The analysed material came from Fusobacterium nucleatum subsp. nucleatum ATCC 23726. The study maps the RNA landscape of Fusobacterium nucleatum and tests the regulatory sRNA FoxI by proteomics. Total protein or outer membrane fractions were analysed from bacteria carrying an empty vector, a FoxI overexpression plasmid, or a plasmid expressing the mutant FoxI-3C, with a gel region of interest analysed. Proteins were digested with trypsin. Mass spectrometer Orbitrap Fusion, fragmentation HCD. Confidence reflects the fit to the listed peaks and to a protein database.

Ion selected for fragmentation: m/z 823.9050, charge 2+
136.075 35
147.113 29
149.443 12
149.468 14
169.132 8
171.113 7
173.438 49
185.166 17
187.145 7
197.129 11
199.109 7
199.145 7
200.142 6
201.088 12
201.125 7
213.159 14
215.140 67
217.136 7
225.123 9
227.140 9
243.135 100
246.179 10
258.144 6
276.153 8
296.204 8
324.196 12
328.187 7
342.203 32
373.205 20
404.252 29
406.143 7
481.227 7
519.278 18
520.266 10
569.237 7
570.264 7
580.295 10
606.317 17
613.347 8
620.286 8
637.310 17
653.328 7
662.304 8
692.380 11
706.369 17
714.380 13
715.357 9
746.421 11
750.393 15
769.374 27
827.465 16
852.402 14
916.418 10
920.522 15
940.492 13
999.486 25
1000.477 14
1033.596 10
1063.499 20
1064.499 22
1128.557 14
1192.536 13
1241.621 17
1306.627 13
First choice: ELVLEFM(+15.99)YSN(+0.98)SAVK
Chance of being right: 99%
Chemical formula: C74H115N15O25S
Precursor error: +2.7 ppm
Intensity explained: 47%
Protein match: DNA polymerase III, beta subunit (dnaN, D5RFT5)
Residues: 348-361
Organism: Fusobacterium nucleatum
Measured neutral mass: 1645.795 Da
Residues the ladder does not order: E1-L2, E5-F6, S11-A12
Peaks accounted for: 136.075 [immonium Y] | 147.113 [y1+] | 171.113 [int AV] | 185.166 [int LV-CO] | 213.159 [int LV] | 215.140 [a2+] | 225.123 [b2-H2O+] | 243.135 [b2+] | 246.179 [y2+] | 258.144 [int SAV] | 324.196 [b3-H2O+] | 342.203 [b3+] | 404.252 [y4+] | 519.278 [y5+] | 606.317 [y6+] | 769.374 [y7+] | 916.418 [y8+] | 999.486 [y9-CH4SO+] | 1192.536 [y10+]